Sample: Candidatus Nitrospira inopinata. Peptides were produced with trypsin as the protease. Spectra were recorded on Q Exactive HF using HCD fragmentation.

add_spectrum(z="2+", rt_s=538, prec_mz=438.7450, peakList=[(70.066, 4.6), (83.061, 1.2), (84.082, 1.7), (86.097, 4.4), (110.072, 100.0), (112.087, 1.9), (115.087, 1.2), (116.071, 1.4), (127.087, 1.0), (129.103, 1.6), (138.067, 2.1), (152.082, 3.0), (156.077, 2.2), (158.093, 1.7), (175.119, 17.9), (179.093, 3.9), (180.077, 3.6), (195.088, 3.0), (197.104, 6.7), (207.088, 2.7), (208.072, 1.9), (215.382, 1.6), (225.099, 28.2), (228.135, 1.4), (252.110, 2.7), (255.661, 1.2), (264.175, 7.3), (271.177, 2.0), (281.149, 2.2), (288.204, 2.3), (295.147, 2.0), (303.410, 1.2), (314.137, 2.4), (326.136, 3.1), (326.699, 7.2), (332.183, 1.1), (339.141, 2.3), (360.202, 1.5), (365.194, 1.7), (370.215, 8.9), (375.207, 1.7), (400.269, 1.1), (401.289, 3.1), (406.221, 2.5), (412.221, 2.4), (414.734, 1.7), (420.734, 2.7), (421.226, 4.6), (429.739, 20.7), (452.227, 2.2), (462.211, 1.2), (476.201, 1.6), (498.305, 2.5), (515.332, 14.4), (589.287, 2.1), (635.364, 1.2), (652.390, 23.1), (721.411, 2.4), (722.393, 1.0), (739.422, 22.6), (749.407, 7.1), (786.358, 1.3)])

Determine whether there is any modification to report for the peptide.
No modifications to list.

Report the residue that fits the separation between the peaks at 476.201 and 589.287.
Delta = 113.086; match: leucine or isoleucine (L/I) (residue mass 113.084).

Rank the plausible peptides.
HSHNIIR
Match confidence: 99%

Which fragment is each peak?
- y1, 175.119
- y2, 288.204
- y3, 401.289
- y4, 515.332
- y5, 652.390
- y5^2+, 326.699
- y6, 739.422
- y6^2+, 370.215
- b2, 225.099
- b4, 476.201
- b5, 589.287
- b5^2+, 295.147
- y1-NH3, 158.093
- y2-NH3, 271.177
- y4-NH3, 498.305
- y5-NH3, 635.364
- y6-H2O, 721.411
- y6-NH3, 722.393
- b2-H2O, 207.088
- a2, 197.104
- precursor-H2O^2+, 429.739
- int NI, 228.135
- int HN, 252.110
- int SHN, 339.141
- int HNI, 365.194
- int SHNI, 452.227
- immonium L/I, 86.097
- immonium H, 110.072
- immonium R-NH3, 112.087